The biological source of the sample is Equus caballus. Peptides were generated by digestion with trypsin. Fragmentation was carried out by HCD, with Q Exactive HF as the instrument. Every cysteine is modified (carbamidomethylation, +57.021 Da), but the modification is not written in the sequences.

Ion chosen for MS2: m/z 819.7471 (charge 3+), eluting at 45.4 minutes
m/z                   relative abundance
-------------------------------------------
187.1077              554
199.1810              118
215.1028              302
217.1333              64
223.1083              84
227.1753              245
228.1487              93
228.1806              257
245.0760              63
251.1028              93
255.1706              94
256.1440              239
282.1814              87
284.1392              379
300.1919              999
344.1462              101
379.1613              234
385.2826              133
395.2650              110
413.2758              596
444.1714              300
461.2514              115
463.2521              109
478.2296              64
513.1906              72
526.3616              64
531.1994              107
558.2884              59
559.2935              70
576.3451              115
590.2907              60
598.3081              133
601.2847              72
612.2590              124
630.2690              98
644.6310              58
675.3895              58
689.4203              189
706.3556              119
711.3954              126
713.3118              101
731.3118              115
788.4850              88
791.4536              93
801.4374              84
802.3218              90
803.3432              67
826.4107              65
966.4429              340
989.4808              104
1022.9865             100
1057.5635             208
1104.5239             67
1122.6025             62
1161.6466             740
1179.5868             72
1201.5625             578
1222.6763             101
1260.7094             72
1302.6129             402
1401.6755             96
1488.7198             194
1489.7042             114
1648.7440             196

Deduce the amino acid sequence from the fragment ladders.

For the precursor at m/z 819.7471 in charge state 3+, the neutral mass is 2456.219 Da.

The y-ion series, read from the C-terminus, with a start of 19.018 (water plus a proton):
y 461.2514: +442.2336 = a stretch that the mass alone does not identify
y 598.3081: +137.0567 = H
y 711.3954: +113.0873 = L/I
y 826.4107: +115.0153 = D
y 989.4808: +163.0701 = Y
y 1104.5239: +115.0431 = D
y 1201.5625: +97.0386 = P
y 1302.6129: +101.0504 = T
y 1401.6755: +99.0626 = V
y 1488.7198: +87.0443 = S
y 1648.7440: +160.0242 = C(+57.02)
Delta (MH+ - last y): 808.48 = a stretch that the mass alone does not identify

From a start of one proton (1.007), the b ions read from the N-terminal end:
b2 187.1077: +186.1004 = possibly S + V
b3 300.1919: +113.0842 = L/I
b4 413.2758: +113.0839 = L/I
b5 526.3616: +113.0858 = L/I

From b 526.3616, y 1648.7440 and the neutral mass: 283.13 = possibly P + W

Sequence with mass gaps: [186.1004]LLL[283.13]CSVTPDYDLH[442.2336]. Mass does not tell L from I, so L stands for either.

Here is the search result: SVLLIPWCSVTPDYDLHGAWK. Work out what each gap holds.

- SV: calculated 186.100, observed 186.1004
- PW: calculated 283.132, observed 283.13
- GAWK: calculated 442.233, observed 442.2336
Its calculated mass is 2456.220 Da, and the precursor gives 2456.219.

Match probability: 0.99
Peak labels: y4 at 461.2514; y5 at 598.3081; y6 at 711.3954; y7 at 826.4107; y8 at 989.4808; y9 at 1104.5239; y10 at 1201.5625; y10 2+ at 601.2847; y11 at 1302.6129; y12 at 1401.6755; y13 at 1488.7198; y14 at 1648.7440; y16 2+ at 966.4429; y17 2+ at 1022.9865; b2 at 187.1077; b3 at 300.1919; b4 at 413.2758; b5 at 526.3616; b3-H2O at 282.1814; b4-H2O at 395.2650; a4 at 385.2826; int. LL-CO at 199.1810; int. LL at 227.1753; int. PW-CO at 256.1440; int. PW at 284.1392; int. PWC at 444.1714; int. PWCS at 531.1994; int. PWCSV at 630.2690